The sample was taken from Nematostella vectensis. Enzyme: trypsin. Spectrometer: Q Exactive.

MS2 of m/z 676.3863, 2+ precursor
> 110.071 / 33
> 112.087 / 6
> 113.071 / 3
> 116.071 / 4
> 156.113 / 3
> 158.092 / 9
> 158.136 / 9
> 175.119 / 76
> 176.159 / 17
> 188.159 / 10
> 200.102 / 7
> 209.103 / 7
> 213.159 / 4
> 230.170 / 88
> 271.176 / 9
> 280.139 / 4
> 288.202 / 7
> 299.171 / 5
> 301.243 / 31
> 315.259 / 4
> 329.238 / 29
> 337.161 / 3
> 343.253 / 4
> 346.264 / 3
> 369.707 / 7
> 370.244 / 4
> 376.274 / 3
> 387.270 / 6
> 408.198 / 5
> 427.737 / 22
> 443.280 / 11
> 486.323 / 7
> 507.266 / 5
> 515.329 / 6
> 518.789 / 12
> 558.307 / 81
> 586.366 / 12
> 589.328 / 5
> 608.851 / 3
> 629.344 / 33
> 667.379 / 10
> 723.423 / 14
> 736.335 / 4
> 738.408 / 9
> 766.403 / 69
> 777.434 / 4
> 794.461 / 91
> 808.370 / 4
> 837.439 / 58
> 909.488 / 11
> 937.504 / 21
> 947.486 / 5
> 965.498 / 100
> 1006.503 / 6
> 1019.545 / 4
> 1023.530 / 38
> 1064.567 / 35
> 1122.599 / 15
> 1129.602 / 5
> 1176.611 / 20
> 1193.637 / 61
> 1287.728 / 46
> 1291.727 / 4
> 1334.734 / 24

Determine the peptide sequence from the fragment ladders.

Neutral mass 1350.758 Da (precursor m/z 676.3863, 2+).

For the y series, read from the C-terminus and start from water plus a proton (19.018):
y1 175.119: +156.101 = R
y2 288.202: +113.083 = L/I
y3 387.270: +99.068 = V
y4 515.329: +128.059 = Q
y5 586.366: +71.037 = A
y6 723.423: +137.057 = H
y7 794.461: +71.038 = A
y8 909.488: +115.027 = D
y9 1023.530: +114.042 = N
Mass difference, last y ion to MH+: 328.24 = V with the terminal +229.16

b ladder, starting at 1.007 for a proton, read from the N-terminus:
b1 329.238: +328.231 = V with the terminal +229.16
b2 443.280: +114.042 = N
b3 558.307: +115.027 = D
b4 629.344: +71.037 = A
b5 766.403: +137.059 = H
b6 837.439: +71.036 = A
b7 965.498: +128.059 = Q
b8 1064.567: +99.069 = V
Spacing between the final b ion and MH+ minus water: 269.19 = a gap that could be L/I + R

Match = [TMT6plex]-VNDAHAQVLR, mass (calc.) = 1350.757 Da. Caveat: nothing in these steps tells L from I.

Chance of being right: 99%
Interpreted peaks:
| m/z | ion |
|---|---|
| 110.071 | imm(H) |
| 112.087 | imm(R-NH3) |
| 158.092 | y1-NH3 |
| 175.119 | y1 |
| 200.102 | int AQ |
| 209.103 | int AH |
| 213.159 | int VL |
| 230.170 | intact tag |
| 271.176 | y2-NH3 |
| 280.139 | int AHA |
| 288.202 | y2 |
| 299.171 | int AQV |
| 301.243 | a1 |
| 329.238 | b1 |
| 337.161 | int HAQ |
| 370.244 | y3-NH3 |
| 387.270 | y3 |
| 408.198 | int AHAQ |
| 443.280 | b2 |
| 515.329 | y4 |
| 558.307 | b3 |
| 586.366 | y5 |
| 589.328 | b9++ |
| 629.344 | b4 |
| 667.379 | precursor-H2O++ |
| 723.423 | y6 |
| 738.408 | a5 |
| 766.403 | b5 |
| 777.434 | y7-NH3 |
| 794.461 | y7 |
| 837.439 | b6 |
| 909.488 | y8 |
| 937.504 | a7 |
| 947.486 | b7-H2O |
| 965.498 | b7 |
| 1006.503 | y9-NH3 |
| 1023.530 | y9 |
| 1064.567 | b8 |